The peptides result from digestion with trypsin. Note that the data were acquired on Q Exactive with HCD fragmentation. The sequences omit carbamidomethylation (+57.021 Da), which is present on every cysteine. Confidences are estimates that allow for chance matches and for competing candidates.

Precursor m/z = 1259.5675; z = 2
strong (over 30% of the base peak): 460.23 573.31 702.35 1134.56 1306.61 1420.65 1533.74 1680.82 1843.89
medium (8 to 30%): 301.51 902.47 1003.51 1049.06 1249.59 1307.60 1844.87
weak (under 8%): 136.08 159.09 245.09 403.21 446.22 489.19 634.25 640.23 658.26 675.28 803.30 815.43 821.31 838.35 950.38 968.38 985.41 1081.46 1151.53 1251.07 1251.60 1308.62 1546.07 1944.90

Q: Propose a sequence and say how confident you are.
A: WSGENTYFINGDMTSLELGGGGGR
Conf.: 0.99

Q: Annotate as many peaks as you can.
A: 403.21 [y5] | 460.23 [y6] | 573.31 [y7] | 702.35 [y8] | 815.43 [y9] | 902.47 [y10] | 1003.51 [y11] | 1134.56 [y12] | 1249.59 [y13] | 1306.61 [y14] | 1420.65 [y15] | 1533.74 [y16] | 1680.82 [y17] | 1843.89 [y18] | 1944.90 [y19] | 675.28 [b6] | 838.35 [b7] | 985.41 [b8] | 658.26 [b6-NH3] | 821.31 [b7-NH3] | 968.38 [b8-NH3] | 1081.46 [b9-NH3] | 1251.07 [parent-NH3++] | 136.08 [Y immonium] | 159.09 [W immonium]

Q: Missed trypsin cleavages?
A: None were missed.